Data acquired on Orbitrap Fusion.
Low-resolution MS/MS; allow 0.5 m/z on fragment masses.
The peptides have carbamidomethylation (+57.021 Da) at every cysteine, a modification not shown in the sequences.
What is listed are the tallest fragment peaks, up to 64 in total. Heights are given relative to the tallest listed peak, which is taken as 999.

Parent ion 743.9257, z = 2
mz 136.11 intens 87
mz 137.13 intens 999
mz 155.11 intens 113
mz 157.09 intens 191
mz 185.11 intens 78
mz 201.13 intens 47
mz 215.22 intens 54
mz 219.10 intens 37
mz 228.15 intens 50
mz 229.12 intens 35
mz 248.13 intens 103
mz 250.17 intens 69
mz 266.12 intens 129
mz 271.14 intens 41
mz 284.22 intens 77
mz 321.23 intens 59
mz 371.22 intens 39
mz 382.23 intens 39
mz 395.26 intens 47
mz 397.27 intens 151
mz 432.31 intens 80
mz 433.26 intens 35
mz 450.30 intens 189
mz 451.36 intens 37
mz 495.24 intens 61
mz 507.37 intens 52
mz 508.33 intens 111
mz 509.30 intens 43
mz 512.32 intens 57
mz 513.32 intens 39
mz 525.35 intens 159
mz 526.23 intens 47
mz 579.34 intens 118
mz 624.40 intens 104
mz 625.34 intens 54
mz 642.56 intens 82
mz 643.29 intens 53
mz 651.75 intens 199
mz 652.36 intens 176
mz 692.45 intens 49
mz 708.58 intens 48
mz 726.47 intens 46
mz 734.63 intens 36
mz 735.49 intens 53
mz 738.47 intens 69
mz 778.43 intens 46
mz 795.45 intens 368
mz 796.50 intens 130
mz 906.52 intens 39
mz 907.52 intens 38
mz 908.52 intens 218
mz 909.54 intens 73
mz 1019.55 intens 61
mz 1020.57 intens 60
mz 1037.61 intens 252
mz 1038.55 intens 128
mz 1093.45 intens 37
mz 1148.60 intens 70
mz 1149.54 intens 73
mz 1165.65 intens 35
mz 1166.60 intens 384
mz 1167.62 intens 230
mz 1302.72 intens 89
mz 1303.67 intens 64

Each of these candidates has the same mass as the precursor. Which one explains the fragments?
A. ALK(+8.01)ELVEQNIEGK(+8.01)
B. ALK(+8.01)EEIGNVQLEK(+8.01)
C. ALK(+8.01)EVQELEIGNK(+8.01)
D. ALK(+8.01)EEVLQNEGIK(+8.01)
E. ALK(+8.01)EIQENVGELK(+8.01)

Which one? B, ALK(+8.01)EEIGNVQLEK(+8.01). b and y ions matched to peaks: 9 for A, 19 for B, 9 for C, 11 for D and 11 for E.

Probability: 0.99
Peak annotations: 137.13 y1-H2O, 155.11 y1, 157.09 a2, 185.11 b2, 266.12 y2-H2O, 284.22 y2, 321.23 b3, 397.27 y3, 432.31 b4-H2O, 450.30 b4, 451.36 b4 isotope, 507.37 y4-H2O, 508.33 y4-NH3, 509.30 y4-NH3 isotope, 525.35 y4, 526.23 y4 isotope, 579.34 b5, 624.40 y5, 625.34 y5 isotope, 651.75 y11 2+, 692.45 b6, 708.58 y12 2+, 738.47 y6, 778.43 y7-NH3, 795.45 y7, 796.50 y7 isotope, 908.52 y8, 909.54 y8 isotope, 1019.55 y9-H2O, 1037.61 y9, 1038.55 y9 isotope, 1148.60 y10-H2O, 1149.54 y10-NH3, 1166.60 y10, 1167.62 y10 isotope, 1302.72 y11, 1303.67 y11 isotope